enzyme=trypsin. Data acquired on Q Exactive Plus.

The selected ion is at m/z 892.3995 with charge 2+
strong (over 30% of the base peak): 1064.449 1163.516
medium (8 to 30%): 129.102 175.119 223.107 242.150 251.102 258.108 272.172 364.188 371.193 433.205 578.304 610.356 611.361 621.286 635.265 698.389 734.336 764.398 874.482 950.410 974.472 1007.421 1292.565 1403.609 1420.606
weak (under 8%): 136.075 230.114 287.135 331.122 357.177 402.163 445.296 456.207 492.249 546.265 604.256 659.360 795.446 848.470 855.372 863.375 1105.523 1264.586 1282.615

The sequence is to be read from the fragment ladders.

In neutral form, the 2+ precursor at m/z 892.3995 has a mass of 1782.784 Da.

y ladder, starting at 19.018 for water plus a proton, read from the C-terminus:
y1 175.119: +156.101 = R
y3 433.205: +258.086 = maybe E + E
y5 635.265: +202.060 = perhaps A + M, or C + V, or D + S (order unknown)
y6 734.336: +99.071 = V
y7 863.375: +129.039 = E
y8 950.410: +87.035 = S
y9 1007.421: +57.011 = G
y10 1064.449: +57.028 = G
y11 1163.516: +99.067 = V
y12 1292.565: +129.049 = E
y13 1420.606: +128.041 = Q
Subtracting the last y ion from MH+: 363.19 = a gap that this step does not resolve

Series: b; read from: N-terminus; start: a proton (1.007):
b2 251.102: +250.095 = perhaps C + F, or S + Y (order unknown)
b3 364.188: +113.086 = L/I
b4 492.249: +128.061 = Q
b5 621.286: +129.037 = E

Combined: [250.095 Da]LQEVGGSEV[202.060 Da][258.086 Da]R. These steps give only the mass of each gap. Read L as L or I.

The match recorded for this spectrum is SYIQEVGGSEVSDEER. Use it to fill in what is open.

250.095: SY, 250.095 by calculation
202.060: SD, 202.059 by calculation
258.086: EE, 258.085 by calculation
Peptide mass: 1782.791 Da (calculated).

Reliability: 99%
Interpreted peaks: 136.075 -> imm Y, 175.119 -> y1, 223.107 -> a2, 230.114 -> int(QE-CO), 242.150 -> int(IQ), 251.102 -> b2, 258.108 -> int(QE), 287.135 -> y2-NH3, 357.177 -> int(QEV), 364.188 -> b3, 371.193 -> int(IQE), 433.205 -> y3, 492.249 -> b4, 604.256 -> b5-NH3, 621.286 -> b5, 635.265 -> y5, 734.336 -> y6, 863.375 -> y7, 950.410 -> y8, 1007.421 -> y9, 1064.449 -> y10, 1163.516 -> y11, 1292.565 -> y12, 1403.609 -> y13-NH3, 1420.606 -> y13